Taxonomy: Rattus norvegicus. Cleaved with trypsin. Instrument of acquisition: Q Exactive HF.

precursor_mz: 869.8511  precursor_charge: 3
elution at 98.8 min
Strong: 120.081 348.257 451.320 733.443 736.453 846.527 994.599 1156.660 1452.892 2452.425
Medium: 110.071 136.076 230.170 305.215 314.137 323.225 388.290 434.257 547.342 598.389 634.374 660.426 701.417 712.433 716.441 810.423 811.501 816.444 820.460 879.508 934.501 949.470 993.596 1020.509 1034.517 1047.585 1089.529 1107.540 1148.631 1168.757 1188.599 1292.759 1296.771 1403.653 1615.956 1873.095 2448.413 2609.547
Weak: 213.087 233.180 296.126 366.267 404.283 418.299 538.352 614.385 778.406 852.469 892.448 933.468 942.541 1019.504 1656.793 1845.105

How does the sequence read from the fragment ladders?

Precursor m/z = 869.8511, charge = 3+, neutral mass = 2606.531 Da.

y series, read from the C-terminus, starting from water plus a proton (19.018):
y1 451.320: +432.302 = K(+304.21)
y2 538.352: +87.032 = S
y4 736.453: +198.101 = tentatively P + T, order unknown
y5 1168.757: +432.304 = K(+304.21)
Remainder from the last y ion to MH+: 1438.78 = an unresolved gap

b series, reading in from the N-terminus, initial value a proton (1.007):
b1 434.257: +433.250 = E with the terminal +304.21
b2 547.342: +113.085 = L/I
b3 634.374: +87.032 = S
b4 733.443: +99.069 = V
b5 846.527: +113.084 = L/I
b6 993.596: +147.069 = F
b7 1156.660: +163.064 = Y

The complement of y 1168.757 lies 283.13 from b 1156.660: tentatively P + W, order unknown

These singly charged ions give only part of the sequence: [+304.2071]-ELSVLFY<gap 283.13>K[+304.2071]<gap 198.101>SK[+304.2071]. L is written for L/I.

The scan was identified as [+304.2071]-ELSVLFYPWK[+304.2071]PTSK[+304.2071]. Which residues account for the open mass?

283.13 Da is PW, whose residues add up to 283.132.
198.101 Da is PT, whose residues add up to 198.100.
The whole peptide comes to 2606.529 Da, against 2606.531 measured.

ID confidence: very high
What each peak is: 451.320 y1; 538.352 y2; 736.453 y4; 1168.757 y5; 434.257 b1; 547.342 b2; 634.374 b3; 733.443 b4; 846.527 b5; 993.596 b6; 1156.660 b7; 716.441 int(PWK[+304.2071]); 879.508 int(YPWK[+304.2071]); 120.081 imm. F; 136.076 imm. Y; 305.215 tag ion
Probable second peptide in the scan: [+304.2071]-WASENGASVEGFEMVNFK[+304.2071] (3+, m/z 870.78): 598.389 y2; 712.433 y3; 778.406 b4; 811.501 y4; 892.448 b5; 942.541 y5; 949.470 b6; 1020.509 b7; 1107.540 b8